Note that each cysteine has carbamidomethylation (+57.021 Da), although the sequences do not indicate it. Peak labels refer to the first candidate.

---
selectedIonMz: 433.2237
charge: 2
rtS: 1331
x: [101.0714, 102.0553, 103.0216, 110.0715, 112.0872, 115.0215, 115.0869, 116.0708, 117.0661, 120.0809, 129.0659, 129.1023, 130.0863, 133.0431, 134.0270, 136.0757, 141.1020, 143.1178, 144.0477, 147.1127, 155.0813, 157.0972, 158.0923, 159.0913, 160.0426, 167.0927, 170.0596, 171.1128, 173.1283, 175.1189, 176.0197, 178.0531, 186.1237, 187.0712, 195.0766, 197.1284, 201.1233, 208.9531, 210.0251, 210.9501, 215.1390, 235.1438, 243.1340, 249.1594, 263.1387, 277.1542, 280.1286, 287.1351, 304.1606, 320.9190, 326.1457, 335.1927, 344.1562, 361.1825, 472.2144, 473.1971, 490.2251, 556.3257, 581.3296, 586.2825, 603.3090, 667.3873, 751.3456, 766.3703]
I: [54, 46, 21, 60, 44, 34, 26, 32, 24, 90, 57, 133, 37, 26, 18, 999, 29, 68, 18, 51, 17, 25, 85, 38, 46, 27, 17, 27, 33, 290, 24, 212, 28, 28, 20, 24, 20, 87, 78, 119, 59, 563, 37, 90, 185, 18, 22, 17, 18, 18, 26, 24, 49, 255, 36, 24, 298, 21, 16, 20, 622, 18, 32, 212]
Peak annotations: 175.1189 is y(1) +R; 304.1606 is y(2) +E; 361.1825 is y(3) +G; 490.2251 is y(4) +E; 603.3090 is y(5) +I; 766.3703 is y(6) +Y; 263.1387 is b(2) +VY; 158.0923 is y(1)-NH3; 287.1351 is y(2)-NH3; 344.1562 is y(3)-NH3; 472.2144 is y(4)-H2O; 473.1971 is y(4)-NH3; 586.2825 is y(5)-NH3; 235.1438 is a(2); 187.0712 is internal EG; 215.1390 is internal IE-CO; 243.1340 is internal IE; 249.1594 is internal YI-CO; 277.1542 is internal YI; 102.0553 is immonium E; 112.0872 is immonium R-NH3; 136.0757 is immonium Y
First choice: VYIEGER
ID confidence: high
Not ruled out: none in contention
Molecular formula: C38H60N10O13 | Calculated monoisotopic mass: 864.4341 Da | Cleavages seen: 6 of 6 | Observed mass: 864.433 Da | Order not fixed by the main ion series: none

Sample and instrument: This one is from Macrostomum lignano. The sample: strain: DV1; material: adhesive footprints. Proteins were digested with trypsin. Acquisition: HCD on Q Exactive.